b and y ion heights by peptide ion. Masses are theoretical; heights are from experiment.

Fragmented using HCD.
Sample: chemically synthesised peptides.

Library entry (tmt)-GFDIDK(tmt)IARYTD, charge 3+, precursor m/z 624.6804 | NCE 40
134.045	40	y1
235.092	180	y2
287.192	150	b1
398.156	40	y3
434.260	150	b2
548.322	739	y7^2
549.287	999	b3
554.257	70	y4
567.832	869	b6^2
605.835	70	y8^2
624.374	450	b7^2
659.892	250	b8^2
662.371	559	b4
719.891	90	y10^2
738.378	70	y6
777.398	549	b5
793.425	100	y11^2

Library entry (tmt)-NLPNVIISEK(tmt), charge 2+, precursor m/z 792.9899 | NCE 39
344.213	999	b1
376.276	330	y1
457.297	629	b2
459.297	30	y6^2
505.318	130	y2
592.350	370	y3
668.393	190	b4
705.434	320	y4
767.461	220	b5
818.518	220	y5
880.545	180	b6
917.587	60	y6
993.629	80	b7
1031.630	60	y7
1080.661	50	b8
1128.683	420	y8
1241.767	50	y9

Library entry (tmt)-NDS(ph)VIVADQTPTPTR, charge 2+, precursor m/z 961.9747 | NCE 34
175.119	170	y1
344.213	240	b1
373.219	140	y3
459.240	999	b2
474.267	30	y4
571.320	250	y5
626.238	50	b3
672.367	110	y6
800.426	849	y7
838.391	180	b5
915.453	110	y8
937.459	130	b6
986.490	250	y9
1008.496	60	b7
1085.559	240	y10
1123.523	120	b8
1198.643	150	y11
1297.711	140	y12

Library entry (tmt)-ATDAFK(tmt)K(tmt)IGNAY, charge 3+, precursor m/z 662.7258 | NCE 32
517.282	666	b3
735.448	999	y9^2
843.485	166	y11^2
894.525	166	y6

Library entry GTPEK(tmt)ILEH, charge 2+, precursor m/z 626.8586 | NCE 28
156.077	999	y1
159.076	20	b2
285.119	180	y2
371.718	20	b5^2
398.203	100	y3
428.260	30	b6^2
434.776	40	y5^2
484.803	20	b7^2
511.287	40	y4
547.824	869	y7^2
549.324	60	b8^2
598.348	20	y8^2
742.430	110	b5
855.514	190	b6
868.545	30	y5
968.598	290	b7
997.588	30	y6
1094.641	90	y7
1097.640	480	b8

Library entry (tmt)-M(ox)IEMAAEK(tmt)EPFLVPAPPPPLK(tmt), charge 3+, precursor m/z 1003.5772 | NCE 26
376.276	10	y1
439.289	190	y6^2
523.334	40	y8^2
572.868	10	y9^2
683.465	30	y4
754.399	60	b9^2
780.518	50	y5
876.459	30	b11^2
877.571	210	y6
933.001	140	b12^2
948.608	10	y7
982.536	999	b13^2
1031.062	10	b14^2
1045.661	300	y8
1066.580	140	b15^2
1144.729	20	y9
1195.700	10	y18^2
1501.934	10	y12

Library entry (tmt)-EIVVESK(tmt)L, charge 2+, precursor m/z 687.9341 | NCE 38
359.213	999	b1
472.297	709	b2
489.360	140	y2
571.365	589	b3
576.392	400	y3
622.387	170	b7^2
670.434	330	b4
705.434	290	y4
799.476	220	b5
804.503	290	y5
886.508	80	b6
903.571	260	y6
1016.655	150	y7

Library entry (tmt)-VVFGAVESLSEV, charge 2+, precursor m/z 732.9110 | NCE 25
247.129	169	y2
334.161	373	y3
428.307	96	b2
703.434	590	b5
802.502	999	b6
931.545	638	b7
1018.577	481	b8
1131.661	253	b9
1218.693	253	b10

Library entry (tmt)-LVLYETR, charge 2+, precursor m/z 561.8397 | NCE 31
175.119	190	y1
276.167	999	y2
343.254	190	b1
405.209	20	y3
442.323	180	b2
555.407	290	b3
568.273	40	y4
681.357	90	y5
718.470	240	b4
780.425	190	y6
847.513	769	b5
948.560	90	b6

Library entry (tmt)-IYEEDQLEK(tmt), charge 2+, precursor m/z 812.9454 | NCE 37
343.254	949	b1
376.276	999	y1
505.318	400	y2
506.318	460	b2
618.402	240	y3
635.360	380	b3
746.461	460	y4
764.403	240	b4
861.488	200	y5
879.430	909	b5
990.531	200	y6
1007.488	440	b6
1119.573	170	y7
1120.572	320	b7
1249.615	250	b8
1282.636	450	y8

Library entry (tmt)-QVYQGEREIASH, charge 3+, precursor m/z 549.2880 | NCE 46
156.077	999	y1
243.109	150	y2
314.146	40	y3
358.229	599	b1
457.297	470	b2
545.796	200	b7^2
556.273	10	y5
610.317	170	b8^2
620.361	220	b3
666.859	80	b9^2
702.378	20	b10^2
712.374	10	y6
748.419	140	b4
805.441	70	b5
898.438	40	y8
934.483	110	b6
1189.560	30	y10
1219.627	40	b8
1288.628	50	y11

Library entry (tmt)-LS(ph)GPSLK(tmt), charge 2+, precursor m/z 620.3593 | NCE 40
337.226	10	y4^2
343.254	949	b1
376.276	999	y1
489.360	300	y2
510.253	70	b2
567.274	30	b3
576.392	100	y3
673.445	410	y4
730.466	629	y5
897.464	10	y6

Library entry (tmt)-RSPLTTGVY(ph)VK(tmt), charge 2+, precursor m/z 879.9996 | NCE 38
376.276	999	y1
386.271	839	b1
471.782	30	b7^2
473.303	270	b2
475.344	260	y2
521.316	60	b8^2
570.356	20	b3
642.831	90	b9^2
683.440	210	b4
692.365	30	b10^2
718.374	200	y3
784.488	90	b5
874.464	280	y5
885.536	90	b6
942.557	50	b7
975.511	150	y6
1041.625	60	b8
1076.559	90	y7
1284.655	20	b9
1286.696	120	y9
1373.728	60	y10
1383.724	30	b10